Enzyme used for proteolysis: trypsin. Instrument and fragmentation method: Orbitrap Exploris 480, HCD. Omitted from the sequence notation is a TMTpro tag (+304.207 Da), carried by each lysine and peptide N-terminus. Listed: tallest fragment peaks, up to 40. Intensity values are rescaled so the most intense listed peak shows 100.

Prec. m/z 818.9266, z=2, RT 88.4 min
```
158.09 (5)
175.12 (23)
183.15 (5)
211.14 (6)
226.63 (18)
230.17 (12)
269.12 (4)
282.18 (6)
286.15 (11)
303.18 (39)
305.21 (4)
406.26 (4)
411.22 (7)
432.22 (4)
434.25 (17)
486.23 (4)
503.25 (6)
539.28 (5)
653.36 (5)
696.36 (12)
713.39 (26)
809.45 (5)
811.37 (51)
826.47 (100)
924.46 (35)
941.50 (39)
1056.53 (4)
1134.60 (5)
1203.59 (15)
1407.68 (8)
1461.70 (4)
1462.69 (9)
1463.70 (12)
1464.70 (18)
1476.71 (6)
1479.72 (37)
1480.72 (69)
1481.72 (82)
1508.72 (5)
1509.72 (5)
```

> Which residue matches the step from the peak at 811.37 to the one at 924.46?
For a gap of 113.09, the match is leucine or isoleucine (L/I), with residue mass 113.08.

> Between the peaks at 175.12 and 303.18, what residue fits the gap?
Spacing 128.06 -> glutamine (Q), residue mass 128.06.

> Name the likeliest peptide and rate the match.
EFDDLPLAEQR
Match confidence: 99%

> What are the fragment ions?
{"826.47": "y7", "811.37": "b4", "303.18": "y2", "941.50": "y8", "924.46": "b5", "713.39": "y6", "175.12": "y1", "434.25": "b1", "1203.59": "y10", "286.15": "y2-NH3", "411.22": "internal-PLAE", "282.18": "internal-PLA", "211.14": "internal-LP", "503.25": "y4", "1134.60": "b7", "183.15": "internal-LP-CO", "809.45": "y7-NH3", "539.28": "internal-PLAEQ", "158.09": "y1-NH3", "1056.53": "y9", "305.21": "cleaved tag", "406.26": "a1", "432.22": "y3", "486.23": "y4-NH3"}

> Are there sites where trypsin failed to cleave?
No, none.

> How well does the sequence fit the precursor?
Error in ppm: -2.6 (calculated m/z 818.9287).

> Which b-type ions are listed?
b1, b4, b5 and b7.

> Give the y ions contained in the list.
y1, y2, y3, y4, y6, y7, y8, y9 and y10.